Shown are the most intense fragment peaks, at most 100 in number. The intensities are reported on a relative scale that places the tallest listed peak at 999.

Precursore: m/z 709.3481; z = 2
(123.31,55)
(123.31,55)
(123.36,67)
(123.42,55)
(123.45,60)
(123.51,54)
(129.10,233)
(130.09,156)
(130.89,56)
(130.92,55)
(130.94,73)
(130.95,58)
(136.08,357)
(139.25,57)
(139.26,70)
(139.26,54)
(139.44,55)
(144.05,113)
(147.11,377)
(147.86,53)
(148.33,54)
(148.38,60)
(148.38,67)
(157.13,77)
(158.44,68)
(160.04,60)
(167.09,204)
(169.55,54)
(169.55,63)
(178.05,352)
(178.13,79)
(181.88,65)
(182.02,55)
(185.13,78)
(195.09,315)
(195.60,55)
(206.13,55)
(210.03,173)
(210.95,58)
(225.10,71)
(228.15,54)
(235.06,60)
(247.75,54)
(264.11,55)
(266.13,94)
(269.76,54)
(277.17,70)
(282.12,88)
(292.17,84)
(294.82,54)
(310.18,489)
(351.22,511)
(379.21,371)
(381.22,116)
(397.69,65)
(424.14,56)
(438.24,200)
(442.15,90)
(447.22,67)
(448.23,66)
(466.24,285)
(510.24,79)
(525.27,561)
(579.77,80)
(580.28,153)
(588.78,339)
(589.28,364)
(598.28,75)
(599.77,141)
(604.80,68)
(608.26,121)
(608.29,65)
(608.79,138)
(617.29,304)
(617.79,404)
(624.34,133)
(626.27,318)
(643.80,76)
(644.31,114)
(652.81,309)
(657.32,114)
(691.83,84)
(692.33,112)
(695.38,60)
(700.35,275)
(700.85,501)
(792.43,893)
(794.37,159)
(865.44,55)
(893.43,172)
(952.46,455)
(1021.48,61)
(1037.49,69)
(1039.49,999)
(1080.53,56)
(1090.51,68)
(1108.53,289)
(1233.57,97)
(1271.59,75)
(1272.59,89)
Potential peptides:
1. LAGHSC(cam)PAVSGAYK | very high
Mods: carbamidomethylation on C6 | Mass error: -0.2 ppm | Share of listed intensity explained: 74% | Bonds covered: 13 of 13 | Residues the ladder does not order: none
Fragment annotation: 147.11 y1+, 310.18 y2+, 381.22 y3+, 438.24 y4+, 525.27 y5+, 624.34 y6+, 695.38 y7+, 792.43 y8+, 952.46 y9+, 1039.49 y10+, 588.78 y11++, 1233.57 y12+, 617.29 y12++, 652.81 y13++, 185.13 b2+, 379.21 b4+, 466.24 b5+, 626.27 b6+, 794.37 b8+, 397.69 b8++, 893.43 b9+, 447.22 b9++, 1037.49 b11+, 1108.53 b12+, 1271.59 b13+, 129.10 y1-H2O+, 130.09 y1-NH3+, 292.17 y2-H2O+, 1021.48 y10-H2O+, 579.77 y11-H2O++, 608.29 y12-H2O++, 643.80 y13-H2O++, 448.23 b5-H2O+, 608.26 b6-H2O+, 510.24 b11-H2O++, 1090.51 b12-H2O+, 157.13 a2+, 351.22 a4+, 598.28 a6+, 865.44 a9+, 1080.53 a12+, 700.35 precursor-H2O++, 167.09 internal GH-CO, 195.09 internal GH, 225.10 internal HS, 264.11 internal GHS-H2O, 266.13 internal AGH, 282.12 internal GHS, 442.15 internal GHSC(cam), 136.08 imm Y, 589.28 y11++ isotope, 617.79 y12++ isotope, 644.31 y13-H2O++ isotope, 1272.59 b13+ isotope

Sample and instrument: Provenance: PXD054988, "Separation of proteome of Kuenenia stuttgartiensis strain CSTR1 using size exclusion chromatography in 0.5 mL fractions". Sampled organism(s): Candidatus Kuenenia stuttgartensis. Sample conditions: run type: fraction series; strain: CSTR1; material: cell extract; extract: size exclusion fraction F18 (0.5 mL); fraction: F18. Proteins were digested with trypsin. MS2 spectra: HCD, acquired on Orbitrap Fusion.